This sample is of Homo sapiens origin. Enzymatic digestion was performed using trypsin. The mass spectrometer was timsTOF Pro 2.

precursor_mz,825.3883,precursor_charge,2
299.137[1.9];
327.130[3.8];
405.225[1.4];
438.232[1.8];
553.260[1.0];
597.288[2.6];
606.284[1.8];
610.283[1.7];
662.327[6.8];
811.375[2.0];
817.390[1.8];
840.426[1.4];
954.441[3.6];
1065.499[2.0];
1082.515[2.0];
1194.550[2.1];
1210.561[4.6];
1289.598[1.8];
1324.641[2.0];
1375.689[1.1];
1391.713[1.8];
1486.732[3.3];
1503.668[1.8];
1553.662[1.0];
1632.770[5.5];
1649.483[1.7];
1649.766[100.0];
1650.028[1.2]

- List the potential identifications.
  YYIQQDTKGDYQK
Assignment confidence: high, 99%
Alternatives: none

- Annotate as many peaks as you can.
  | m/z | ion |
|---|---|
| 299.14 | a2 |
| 327.13 | b2 |
| 438.23 | y3 |
| 553.26 | y4 |
| 610.28 | y5 |
| 662.33 | y11 2+ |
| 811.38 | b6 |
| 954.44 | y8 |
| 1065.50 | y9-NH3 |
| 1082.52 | y9 |
| 1194.55 | b10-H2O |
| 1210.56 | y10 |
| 1486.73 | y12 |
| 1503.67 | b12 |
| 1649.77 | prec |

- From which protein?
  Annexin A2 (ANXA2, P07355), residues 317 to 329; it is shared, with other genes numbering 1.

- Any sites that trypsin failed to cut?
  Uncut after K8; total 1.